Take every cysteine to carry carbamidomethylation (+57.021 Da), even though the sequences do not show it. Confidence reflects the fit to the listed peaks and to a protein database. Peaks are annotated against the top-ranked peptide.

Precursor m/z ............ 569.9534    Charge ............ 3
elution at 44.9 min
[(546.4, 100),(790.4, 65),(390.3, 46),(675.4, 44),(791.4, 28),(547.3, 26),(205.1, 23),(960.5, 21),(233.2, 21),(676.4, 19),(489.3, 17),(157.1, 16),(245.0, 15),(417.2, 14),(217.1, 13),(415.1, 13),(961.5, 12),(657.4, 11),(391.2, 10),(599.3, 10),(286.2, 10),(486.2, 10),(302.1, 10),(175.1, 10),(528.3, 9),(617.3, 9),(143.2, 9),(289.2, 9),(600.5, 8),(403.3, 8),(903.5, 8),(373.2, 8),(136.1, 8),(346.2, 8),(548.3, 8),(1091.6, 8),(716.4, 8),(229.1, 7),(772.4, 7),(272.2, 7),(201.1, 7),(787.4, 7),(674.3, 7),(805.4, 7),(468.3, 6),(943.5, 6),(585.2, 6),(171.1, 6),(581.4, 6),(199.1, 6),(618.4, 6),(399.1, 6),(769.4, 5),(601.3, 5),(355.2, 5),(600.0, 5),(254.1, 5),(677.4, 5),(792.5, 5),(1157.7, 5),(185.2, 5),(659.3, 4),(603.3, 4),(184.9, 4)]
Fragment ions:
  157.1 y1-H2O
  175.1 y1
  205.1 a2
  233.2 b2
  272.2 y2-NH3
  289.2 y2
  346.2 b3
  373.2 y3-NH3
  390.3 y3
  391.2 y3 isotope
  403.3 b8^2+
  417.2 b4
  486.2 b5-H2O
  489.3 y4
  528.3 y5-H2O
  546.4 y5
  547.3 y5 isotope
  599.3 b6-H2O
  617.3 b6
  657.4 y6-H2O
  675.4 y6
  676.4 y6 isotope
  772.4 y7-H2O
  787.4 b8-H2O
  790.4 y7
  791.4 y7 isotope
  805.4 b8
  903.5 y8
  960.5 y9
  961.5 y9 isotope
  1091.6 y10
Best match: TMLASLMGLDEGVTNR - firm
Elemental formula: C70H122N20O25S2
Theoretical neutral mass: 1706.8331 Da
Mass error: +3.1 ppm
Share of listed intensity explained: 72%
Backbone bonds with an ion: 13 of 15
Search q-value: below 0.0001
Source protein: 4-hydroxybutyrate--CoA ligase [ADP-forming] (Nmar_0206, A9A1Y1)
Species: Nitrosopumilus maritimus
Measured neutral mass: 1706.838 Da

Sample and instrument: The analysed material came from Nitrosopumilus maritimus SCM1. Sample details: strain: SCM1; material: whole cells; medium: trace metal clean medium with 1 mM ammonia. The peptides result from digestion with trypsin. The data come from Orbitrap Fusion. Fragment masses are of low resolution, good to about 0.5 m/z.